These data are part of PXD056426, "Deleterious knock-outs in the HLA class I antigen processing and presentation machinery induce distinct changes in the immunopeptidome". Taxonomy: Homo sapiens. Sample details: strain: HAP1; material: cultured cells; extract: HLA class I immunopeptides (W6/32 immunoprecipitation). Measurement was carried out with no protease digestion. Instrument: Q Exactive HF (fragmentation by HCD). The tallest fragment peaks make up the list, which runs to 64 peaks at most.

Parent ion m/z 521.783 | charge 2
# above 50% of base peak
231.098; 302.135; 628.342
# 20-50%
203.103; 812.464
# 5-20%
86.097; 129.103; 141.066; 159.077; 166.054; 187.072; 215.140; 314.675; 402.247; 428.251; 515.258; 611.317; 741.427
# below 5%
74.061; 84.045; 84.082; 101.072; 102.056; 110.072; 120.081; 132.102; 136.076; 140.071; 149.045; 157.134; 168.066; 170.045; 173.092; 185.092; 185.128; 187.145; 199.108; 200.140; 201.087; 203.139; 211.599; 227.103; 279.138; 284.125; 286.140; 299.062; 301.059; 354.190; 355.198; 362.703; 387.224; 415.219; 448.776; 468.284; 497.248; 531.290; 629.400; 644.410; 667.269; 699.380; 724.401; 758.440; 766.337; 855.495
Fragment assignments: y1 +L 132.102, y3 +NR 402.247, y4 +E 531.290, y5 +P 628.342, y5^2 314.675, y6 +L 741.427, y7 +A 812.464, b2 +TE 231.098, b3 +A 302.135, b4 +L 415.219, y5-NH3 611.317, y6-NH3 724.401, y6-NH3^2 362.703, b3-H2O 284.125, a1 74.061, a2 203.103, a4 387.224, int. AL-CO 157.134, int. EA-CO 173.092, int. AL 185.128, int. PE-CO 199.108, int. EA 201.087, int. PE 227.103, int. PENR 497.248, imm. E-H2O 84.045, imm. L/I 86.097, imm. E 102.056
Top candidate: TEALPENRL
Confidence: 99%
Not ruled out: none in contention
Mods: none | Formula: C44H75N13O16 | Monoisotopic mass: 1041.5455 Da | Intensity explained: 73% | Backbone bonds with an ion: 6 of 8 | Protein's organism: Homo sapiens | Order not shown by the fragments: T1-E2, N7-R8